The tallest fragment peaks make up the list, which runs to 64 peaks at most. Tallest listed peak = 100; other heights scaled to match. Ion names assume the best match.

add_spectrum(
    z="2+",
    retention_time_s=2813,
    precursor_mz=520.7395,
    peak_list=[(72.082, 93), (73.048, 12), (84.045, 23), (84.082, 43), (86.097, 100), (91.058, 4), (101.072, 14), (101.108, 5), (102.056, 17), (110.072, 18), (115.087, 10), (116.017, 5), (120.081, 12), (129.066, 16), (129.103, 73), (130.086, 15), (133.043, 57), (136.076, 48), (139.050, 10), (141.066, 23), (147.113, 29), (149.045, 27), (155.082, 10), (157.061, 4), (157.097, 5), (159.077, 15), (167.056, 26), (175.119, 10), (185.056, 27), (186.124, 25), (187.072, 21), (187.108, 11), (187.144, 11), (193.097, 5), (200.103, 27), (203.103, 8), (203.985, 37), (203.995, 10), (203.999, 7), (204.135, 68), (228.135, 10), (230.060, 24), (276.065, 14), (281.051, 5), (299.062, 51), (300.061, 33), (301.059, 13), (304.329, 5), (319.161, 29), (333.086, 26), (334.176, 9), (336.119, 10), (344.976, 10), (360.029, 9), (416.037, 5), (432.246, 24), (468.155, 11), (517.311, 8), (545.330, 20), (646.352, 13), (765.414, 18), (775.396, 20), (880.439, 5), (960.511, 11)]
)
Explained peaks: 147.113 -> y1 | 204.135 -> y2 | 319.161 -> y3 | 432.246 -> y4 | 545.330 -> y5 | 765.414 -> y7 | 880.439 -> y8 | 276.065 -> b2 | 333.086 -> b3 | 129.103 -> y1-H2O | 130.086 -> y1-NH3 | 186.124 -> y2-H2O | 187.108 -> y2-NH3 | 133.043 -> a1 | 334.176 -> internal GYI | 336.119 -> internal DGY | 84.082 -> Imm-K-NH3 | 86.097 -> Imm-L/I | 101.108 -> Imm-K | 136.076 -> Imm-Y
Call: C(+57.02)DGYILDGK (99%)
Mods: carbamidomethylation on C1
Chemical formula: C44H69N11O16S
Monoisotopic mass: 1039.4644 Da
Precursor error: +0.0 ppm
Bonds covered: 8 of 8
Order taken from the database: none

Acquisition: The digesting enzyme was trypsin. Instrument of acquisition: Q Exactive.